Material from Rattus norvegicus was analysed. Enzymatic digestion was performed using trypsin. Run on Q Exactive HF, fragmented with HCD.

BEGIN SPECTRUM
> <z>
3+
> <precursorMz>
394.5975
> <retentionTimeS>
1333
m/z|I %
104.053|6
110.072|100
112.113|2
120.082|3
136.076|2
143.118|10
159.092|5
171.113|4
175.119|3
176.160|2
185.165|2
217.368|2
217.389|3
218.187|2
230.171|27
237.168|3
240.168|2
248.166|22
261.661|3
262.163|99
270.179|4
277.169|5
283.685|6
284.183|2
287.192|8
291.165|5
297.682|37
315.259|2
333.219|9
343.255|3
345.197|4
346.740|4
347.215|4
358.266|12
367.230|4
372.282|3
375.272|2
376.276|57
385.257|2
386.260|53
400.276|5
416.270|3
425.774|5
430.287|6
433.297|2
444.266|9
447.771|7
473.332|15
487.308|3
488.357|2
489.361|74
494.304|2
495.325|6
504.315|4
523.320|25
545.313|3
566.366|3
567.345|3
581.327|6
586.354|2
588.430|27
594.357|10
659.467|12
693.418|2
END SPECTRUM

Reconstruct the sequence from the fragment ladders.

Precursor record: m/z 394.5975 | charge 3+ | neutral mass 1180.771 Da.

y ions read from the C-terminal end; the starting point is water plus a proton (19.018):
y1 376.276: +357.258 = K(+229.16)
y2 489.361: +113.085 = L/I
y3 588.430: +99.069 = V
y4 659.467: +71.037 = A
MH+ minus the last y ion: 522.31 = a gap, perhaps H + R, after taking off the terminal +229.16

Reading from the N-terminal end, the b series starts at a proton (1.007):
b1 287.192: +286.185 = G with the terminal +229.16
b2 386.260: +99.068 = V
b3 523.320: +137.060 = H
b4 594.357: +71.037 = A
b5 693.418: +99.061 = V
Going from the last b ion to the whole peptide (MH+ minus water): 470.35 = a gap, perhaps K(+229.16) + L/I

The matched peptide reads (tmt)-GVHAVLK(tmt) and has a calculated mass of 1180.770 Da. The ladders do not distinguish L from I.

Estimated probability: 0.99
Annotated peaks:
- y1, 376.276
- y2, 489.361
- y3, 588.430
- y4, 659.467
- b1, 287.192
- b2, 386.260
- b3, 523.320
- b3^2, 262.163
- b4, 594.357
- b4^2, 297.682
- b5, 693.418
- b5^2, 347.215
- a2, 358.266
- a3, 495.325
- internal AV-CO, 143.118
- internal AV, 171.113
- Imm-H, 110.072
- whole tag, 230.171